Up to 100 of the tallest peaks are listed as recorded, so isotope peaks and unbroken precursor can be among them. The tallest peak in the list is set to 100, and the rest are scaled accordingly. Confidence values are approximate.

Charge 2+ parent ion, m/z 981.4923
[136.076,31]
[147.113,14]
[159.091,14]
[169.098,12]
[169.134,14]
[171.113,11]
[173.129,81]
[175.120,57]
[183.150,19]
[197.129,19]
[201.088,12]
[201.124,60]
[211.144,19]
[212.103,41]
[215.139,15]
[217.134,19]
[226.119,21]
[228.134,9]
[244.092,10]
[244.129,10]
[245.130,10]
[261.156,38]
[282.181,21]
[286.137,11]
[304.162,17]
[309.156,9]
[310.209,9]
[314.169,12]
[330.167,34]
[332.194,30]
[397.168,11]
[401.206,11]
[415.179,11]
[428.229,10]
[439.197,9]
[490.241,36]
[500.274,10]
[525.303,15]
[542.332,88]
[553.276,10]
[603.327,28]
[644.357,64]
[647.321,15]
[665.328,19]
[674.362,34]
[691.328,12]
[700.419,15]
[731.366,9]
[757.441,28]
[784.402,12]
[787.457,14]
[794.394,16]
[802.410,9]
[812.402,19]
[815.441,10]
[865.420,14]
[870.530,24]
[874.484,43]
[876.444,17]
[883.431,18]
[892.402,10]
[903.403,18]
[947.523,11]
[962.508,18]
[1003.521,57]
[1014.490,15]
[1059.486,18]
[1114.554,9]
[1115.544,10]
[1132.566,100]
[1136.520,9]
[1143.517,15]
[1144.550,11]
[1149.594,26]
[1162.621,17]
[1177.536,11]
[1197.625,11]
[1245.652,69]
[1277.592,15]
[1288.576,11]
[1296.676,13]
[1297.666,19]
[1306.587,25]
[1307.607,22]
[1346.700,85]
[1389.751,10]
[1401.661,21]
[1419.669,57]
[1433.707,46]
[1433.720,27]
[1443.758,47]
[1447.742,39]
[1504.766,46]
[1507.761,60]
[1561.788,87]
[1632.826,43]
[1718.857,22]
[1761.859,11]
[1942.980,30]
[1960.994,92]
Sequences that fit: {"SLEAGGTTLEESLALWER": "99%"}
Modified residues: none; Chemical formula: C85H136N22O31; Share of listed intensity explained: 38%; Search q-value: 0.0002; Precursor neutral mass: 1960.970 Da; Residues whose order the peaks leave open: S1-L2, S12-L13
Peak identities:
159.091	imm. W
173.129	a2
175.120	y1
201.124	b2
304.162	y2
314.169	internal LEA
330.167	b3
401.206	b4
490.241	y3
603.327	y4
674.362	y5
874.484	y7
1003.521	y8
1114.554	y9-H2O
1115.544	y9-NH3
1132.566	y9
1245.652	y10
1346.700	y11
1447.742	y12
1504.766	y13
1561.788	y14
1632.826	y15
1761.859	y16

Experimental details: The sample analysed here came from Streptomyces rimosus subsp. rimosus. Conditions of this sample: material: cells. Digest: trypsin. Instrument = Q Exactive HF. Fragment peaks have been charge-reduced to 1+ wherever their charge could be determined.